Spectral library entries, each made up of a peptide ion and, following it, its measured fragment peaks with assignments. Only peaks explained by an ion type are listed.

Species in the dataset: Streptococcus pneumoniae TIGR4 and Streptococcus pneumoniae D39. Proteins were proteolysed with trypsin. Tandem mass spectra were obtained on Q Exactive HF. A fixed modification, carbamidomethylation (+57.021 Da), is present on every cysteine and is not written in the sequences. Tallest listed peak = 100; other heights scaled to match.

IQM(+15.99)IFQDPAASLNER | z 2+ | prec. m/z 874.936
175.120: 6 "y1+", 225.125: 5 "b2-NH3+", 242.149: 27 "b2+", 372.160: 6 "b3-NH3+", 389.187: 16 "b3+", 418.206: 6 "y3+"
618.328: 6 "y5+", 689.368: 8 "y6+", 857.449: 100 "y8+", 972.477: 13 "y9+", 1247.584: 22 "y11+", 1360.675: 8 "y12+"
1443.732: 7 "y13-CH4SO+"
Probability: 99%